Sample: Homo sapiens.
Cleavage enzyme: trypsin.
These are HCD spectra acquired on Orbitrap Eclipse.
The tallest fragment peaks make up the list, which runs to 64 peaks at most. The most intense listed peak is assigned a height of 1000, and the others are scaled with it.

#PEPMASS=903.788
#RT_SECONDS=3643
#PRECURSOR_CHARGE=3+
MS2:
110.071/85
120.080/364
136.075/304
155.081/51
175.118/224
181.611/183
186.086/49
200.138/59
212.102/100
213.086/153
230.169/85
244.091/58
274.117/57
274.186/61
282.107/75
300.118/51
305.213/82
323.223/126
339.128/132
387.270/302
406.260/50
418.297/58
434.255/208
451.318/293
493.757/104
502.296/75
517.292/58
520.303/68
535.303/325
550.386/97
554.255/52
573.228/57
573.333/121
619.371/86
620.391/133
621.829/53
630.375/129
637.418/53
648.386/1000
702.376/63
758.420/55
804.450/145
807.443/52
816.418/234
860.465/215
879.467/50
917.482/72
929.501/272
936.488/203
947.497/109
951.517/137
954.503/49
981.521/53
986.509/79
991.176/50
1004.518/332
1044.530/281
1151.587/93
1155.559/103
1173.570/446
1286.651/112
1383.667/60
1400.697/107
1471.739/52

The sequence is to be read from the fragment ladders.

A neutral mass of 2708.342 Da follows from the precursor at m/z 903.788 with charge 3+.

y ions read from the C-terminal end; the starting point is water plus a proton (19.018):
y1 175.118: +156.100 = R
y2 274.186: +99.068 = V
y3 387.270: +113.084 = L/I
y4 502.296: +115.026 = D
y5 573.333: +71.037 = A
y6 702.376: +129.043 = E
y7 816.418: +114.042 = N
y8 929.501: +113.083 = L/I
y9 1044.530: +115.029 = D
y10 1173.570: +129.040 = E
y11 1286.651: +113.081 = L/I
y12 1400.697: +114.046 = N
y13 1471.739: +71.042 = A
Step from the final y ion to the whole peptide (MH+): 1237.61 = a gap that this step does not resolve

Starting from a proton (1.007), the b series reads from the N-terminus:
b1 434.255: +433.248 = E with the terminal +304.21
b2 535.303: +101.048 = T
b3 648.386: +113.083 = L/I
b5 860.465: +212.079 = possibly D + P
b6 947.497: +87.032 = S
b7 1004.518: +57.021 = G
b8 1151.587: +147.069 = F

The complement of y 1471.739 lies 87.03 from b 1151.587: S

Sequence with mass gaps: (tmtpro)-ETL[gap 212.079]SGFSANLEDLNEADLVR. L stands for leucine or isoleucine, which have the same mass.

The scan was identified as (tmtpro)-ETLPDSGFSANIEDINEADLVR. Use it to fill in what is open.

212.079 = PD (calculated 212.080)
Its calculated mass is 2708.347 Da, and the precursor gives 2708.342.

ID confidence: 0.99
Explained peaks:
175.118 y1 +R
274.186 y2 +V
387.270 y3 +L
502.296 y4 +D
573.333 y5 +A
702.376 y6 +E
816.418 y7 +N
929.501 y8 +I
1044.530 y9 +D
1173.570 y10 +E
1286.651 y11 +I
1400.697 y12 +N
1471.739 y13 +A
434.255 b1 +(tmtpro)-E
535.303 b2 +T
648.386 b3 +L
860.465 b5 +PD
947.497 b6 +S
1004.518 b7 +G
1151.587 b8 +F
1155.559 y10-18
1383.667 y12-17
517.292 b2-18
630.375 b3-18
986.509 b7-18
406.260 a1
620.391 a3
186.086 int. AN
213.086 int. PD
244.091 int. NE
282.107 int. PDS-18
300.118 int. PDS
120.080 imm F
305.213 cleaved tag